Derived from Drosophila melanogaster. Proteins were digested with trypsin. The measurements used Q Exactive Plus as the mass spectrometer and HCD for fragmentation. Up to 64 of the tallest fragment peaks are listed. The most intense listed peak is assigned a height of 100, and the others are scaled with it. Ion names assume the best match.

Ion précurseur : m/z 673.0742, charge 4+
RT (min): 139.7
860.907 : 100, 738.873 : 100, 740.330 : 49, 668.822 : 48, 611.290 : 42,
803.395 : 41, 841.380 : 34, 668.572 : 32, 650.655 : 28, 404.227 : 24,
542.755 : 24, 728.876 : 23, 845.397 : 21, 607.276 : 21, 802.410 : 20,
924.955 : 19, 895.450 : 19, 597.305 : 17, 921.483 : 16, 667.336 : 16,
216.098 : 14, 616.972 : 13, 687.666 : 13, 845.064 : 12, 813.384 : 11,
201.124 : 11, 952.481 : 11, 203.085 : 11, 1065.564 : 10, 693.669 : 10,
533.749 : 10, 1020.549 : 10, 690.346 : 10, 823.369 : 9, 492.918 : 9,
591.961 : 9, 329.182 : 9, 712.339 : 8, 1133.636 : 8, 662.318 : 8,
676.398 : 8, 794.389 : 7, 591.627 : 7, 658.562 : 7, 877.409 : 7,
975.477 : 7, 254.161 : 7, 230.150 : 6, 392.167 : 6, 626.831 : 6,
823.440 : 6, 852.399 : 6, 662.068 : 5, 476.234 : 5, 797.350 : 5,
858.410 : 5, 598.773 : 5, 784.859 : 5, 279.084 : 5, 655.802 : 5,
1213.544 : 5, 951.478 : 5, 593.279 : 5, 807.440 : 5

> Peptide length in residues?
Residues: 23.

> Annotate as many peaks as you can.
807.440 y6, 404.227 y6^2, 597.305 y9^2, 690.346 y10^2, 738.873 y11^2, 492.918 y11^3, 803.395 y12^2, 860.907 y13^2, 924.955 y14^2, 616.972 y14^3, 975.477 y15^2, 650.655 y15^3, 693.669 y16^3, 845.064 y22^3, 254.161 b2, 611.290 b7, 740.330 b8, 841.380 b9, 542.755 b11^2, 1213.544 b12, 607.276 b12^2, 655.802 b13^2, 794.389 y12-18^2, 852.399 y13-17^2, 593.279 b7-18, 823.369 b9-18, 476.234 b10-18^2, 533.749 b11-18^2, 712.339 a8, 813.384 a9, 668.572 precursor-18^4, 668.822 precursor-17^4, 230.150 int. TK, 845.397 y22^3 13C

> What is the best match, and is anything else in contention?
RPGAGGDETKDEPWAWESREFLR
Estimated confidence: confident
Other candidates: none

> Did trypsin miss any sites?
The chain stayed uncut after K10 and R19, which makes 2.